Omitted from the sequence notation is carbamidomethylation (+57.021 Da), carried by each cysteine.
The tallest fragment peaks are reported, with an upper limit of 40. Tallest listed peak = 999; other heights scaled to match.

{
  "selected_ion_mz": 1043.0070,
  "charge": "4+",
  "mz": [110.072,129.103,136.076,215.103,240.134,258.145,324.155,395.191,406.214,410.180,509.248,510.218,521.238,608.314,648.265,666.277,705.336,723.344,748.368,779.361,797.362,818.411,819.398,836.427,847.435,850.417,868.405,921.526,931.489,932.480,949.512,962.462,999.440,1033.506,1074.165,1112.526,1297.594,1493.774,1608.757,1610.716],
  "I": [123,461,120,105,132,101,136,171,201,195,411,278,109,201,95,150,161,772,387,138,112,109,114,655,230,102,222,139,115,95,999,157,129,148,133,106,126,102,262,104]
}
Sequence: HSNAVVDILPPEADSSIAMLGADEKPDVTYADVGGLDMQK (probable, 90%)
Formula: C179H286N46O64S2
Precursor error: +0.2 ppm
Explained intensity: 81%
Bond coverage: 13 of 39
Protein: 26S proteasome regulatory subunit 6B homolog (rpt-3, Q7RVB2)
Protein positions: 135-174
Neutral mass: 4167.999 Da
Stretches of unproven order: H1-A4, P10-K25, P26-Y30, G34-L36, M38-K40
Assignments:
406.21: y3
521.24: y4
748.37: y7
847.44: y8
962.46: y9
1033.51: y10
1608.76: y15
1074.17: y31³⁺
410.18: b4
509.25: b5
608.31: b6
723.34: b7
836.43: b8
949.51: b9
129.10: y1-H2O
258.15: y2-NH3
705.34: b7-H2O
818.41: b8-H2O
819.40: b8-NH3
931.49: b9-H2O
932.48: b9-NH3
215.10: int. VD
324.16: int. PPE
395.19: int. PPEA
510.22: int. PPEAD
110.07: immonium H
136.08: immonium Y

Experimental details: Sample origin: Neurospora crassa. Conditions of this sample: strain: FGSC 2489; genotype: wild type; medium: Vogel's salts, pre-grown on 2% sucrose; treatment: D-xylose; dose: 2 mM; time: 2 minute. Protease for the digest: trypsin. Acquisition was done on Q Exactive.